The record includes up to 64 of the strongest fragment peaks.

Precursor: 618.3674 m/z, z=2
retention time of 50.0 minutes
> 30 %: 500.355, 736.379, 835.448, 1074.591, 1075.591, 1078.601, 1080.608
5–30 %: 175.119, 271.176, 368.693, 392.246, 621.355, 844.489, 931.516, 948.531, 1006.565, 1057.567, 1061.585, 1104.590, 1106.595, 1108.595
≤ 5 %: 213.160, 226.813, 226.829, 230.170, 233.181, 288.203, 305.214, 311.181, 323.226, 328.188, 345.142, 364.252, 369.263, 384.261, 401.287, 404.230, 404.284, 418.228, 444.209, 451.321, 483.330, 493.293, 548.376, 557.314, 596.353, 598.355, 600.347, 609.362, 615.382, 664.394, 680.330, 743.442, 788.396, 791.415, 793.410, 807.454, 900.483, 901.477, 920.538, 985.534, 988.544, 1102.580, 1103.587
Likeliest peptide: [+304.2071]-STQDVLIR (0.99)
Formula: C47[13C]7H95N13[15N]2O17
Precursor error: -0.3 ppm
Matched intensity: 39%
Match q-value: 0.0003
Measured neutral mass: 1234.720 Da
Residues whose order the peaks leave open: none
Fragment matches: y_4+ (500.36); b_4+ (736.38); b_5+ (835.45); y_1+ (175.12); b_6+ (948.53); y_2-NH3+ (271.18); b_1+ (392.25); y_7+ (844.49); b_3+ (621.36); y_3-NH3+ (384.26); y_3+ (401.29); b_2+ (493.29); precursor-H2O++ (609.36); cleaved tag (305.21); y_5+ (615.38); y_2+ (288.20); y_6+ (743.44); int. TQD (345.14); y_5-NH3+ (598.36); a_5+ (807.45); a_6+ (920.54); a_1+ (364.25); int. DVL (328.19); y_4-NH3+ (483.33); int. TQDV (444.21)

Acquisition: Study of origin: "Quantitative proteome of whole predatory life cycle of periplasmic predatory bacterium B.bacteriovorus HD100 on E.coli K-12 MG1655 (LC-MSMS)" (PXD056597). Taxon: Bdellovibrio bacteriovorus HD100. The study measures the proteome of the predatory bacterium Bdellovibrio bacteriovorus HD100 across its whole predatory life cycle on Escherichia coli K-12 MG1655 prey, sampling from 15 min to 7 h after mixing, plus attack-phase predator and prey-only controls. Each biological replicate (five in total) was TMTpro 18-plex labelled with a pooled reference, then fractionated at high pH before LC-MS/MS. Proteins were proteolysed with trypsin. What were the spectra measured on? Orbitrap Fusion Lumos.